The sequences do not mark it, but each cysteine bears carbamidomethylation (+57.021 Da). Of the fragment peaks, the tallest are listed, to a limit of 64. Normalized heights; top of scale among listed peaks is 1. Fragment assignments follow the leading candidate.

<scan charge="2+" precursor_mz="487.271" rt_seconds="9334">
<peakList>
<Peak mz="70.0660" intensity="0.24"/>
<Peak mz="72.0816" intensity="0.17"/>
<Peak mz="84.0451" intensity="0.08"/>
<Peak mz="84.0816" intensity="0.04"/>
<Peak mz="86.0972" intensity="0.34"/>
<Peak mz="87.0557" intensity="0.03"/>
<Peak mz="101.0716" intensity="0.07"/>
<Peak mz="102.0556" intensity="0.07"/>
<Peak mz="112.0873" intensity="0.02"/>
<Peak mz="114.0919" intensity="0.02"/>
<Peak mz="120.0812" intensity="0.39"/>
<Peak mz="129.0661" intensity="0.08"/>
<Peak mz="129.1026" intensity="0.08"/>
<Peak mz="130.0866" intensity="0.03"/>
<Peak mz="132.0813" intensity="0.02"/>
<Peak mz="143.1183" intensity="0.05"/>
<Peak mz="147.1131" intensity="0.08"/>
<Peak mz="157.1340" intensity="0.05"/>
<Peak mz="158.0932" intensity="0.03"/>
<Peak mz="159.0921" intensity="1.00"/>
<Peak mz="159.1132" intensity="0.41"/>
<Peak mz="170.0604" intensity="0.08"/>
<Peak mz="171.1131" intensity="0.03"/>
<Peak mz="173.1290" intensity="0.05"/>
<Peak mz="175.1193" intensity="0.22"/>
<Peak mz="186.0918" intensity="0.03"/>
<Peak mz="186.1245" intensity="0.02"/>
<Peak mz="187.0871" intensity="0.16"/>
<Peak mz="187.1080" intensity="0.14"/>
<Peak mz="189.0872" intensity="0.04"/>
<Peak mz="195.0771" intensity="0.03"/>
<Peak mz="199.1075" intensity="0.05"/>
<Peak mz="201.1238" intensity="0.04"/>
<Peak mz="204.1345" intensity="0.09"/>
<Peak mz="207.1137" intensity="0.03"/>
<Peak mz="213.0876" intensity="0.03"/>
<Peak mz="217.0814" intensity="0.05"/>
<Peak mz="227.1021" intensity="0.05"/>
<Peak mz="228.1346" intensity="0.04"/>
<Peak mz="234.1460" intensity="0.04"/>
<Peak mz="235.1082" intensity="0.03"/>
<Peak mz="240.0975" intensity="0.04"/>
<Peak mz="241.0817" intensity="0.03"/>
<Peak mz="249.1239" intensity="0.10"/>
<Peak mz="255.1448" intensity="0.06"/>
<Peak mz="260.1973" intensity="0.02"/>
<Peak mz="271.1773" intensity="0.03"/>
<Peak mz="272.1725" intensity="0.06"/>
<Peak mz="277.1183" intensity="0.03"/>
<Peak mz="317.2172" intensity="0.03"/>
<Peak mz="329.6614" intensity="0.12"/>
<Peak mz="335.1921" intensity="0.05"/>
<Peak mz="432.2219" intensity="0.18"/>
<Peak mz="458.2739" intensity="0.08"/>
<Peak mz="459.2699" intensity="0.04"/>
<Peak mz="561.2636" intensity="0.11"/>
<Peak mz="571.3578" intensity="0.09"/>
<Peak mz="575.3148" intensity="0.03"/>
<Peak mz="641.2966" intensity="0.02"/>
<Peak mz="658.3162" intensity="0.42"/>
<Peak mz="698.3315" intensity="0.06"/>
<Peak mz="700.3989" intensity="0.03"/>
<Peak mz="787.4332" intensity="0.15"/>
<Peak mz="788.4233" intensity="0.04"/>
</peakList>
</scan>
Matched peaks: {"y1 +R": 175.1193, "y2 +P": 272.1725, "y4 +SV": 458.2739, "y5 +L": 571.3578, "y6 +E": 700.3989, "y7 +S": 787.4332, "b2 +SV": 187.1080, "y1-NH3": 158.0932, "y2-NH3": 255.1448, "a2": 159.1132, "imm P": 70.0660, "imm V": 72.0816, "imm E-H2O": 84.0451, "imm L/I": 86.0972, "imm E": 102.0556, "imm R-NH3": 112.0873}
Candidate sequences: {"SVSELSVPR": "99%"}
Modified residues: none | Elemental formula: C41H72N12O15 | Bonds covered: 6 of 8 | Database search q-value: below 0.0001 | Organism: Felis catus | Measured neutral mass: 972.527 Da | Order taken from the database: S1-V2, S6-V7

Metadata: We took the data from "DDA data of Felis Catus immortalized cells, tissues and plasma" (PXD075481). The sample under study is from Felis catus. Enzyme used for proteolysis: trypsin. Fragment spectra were generated by HCD and measured on Q Exactive HF.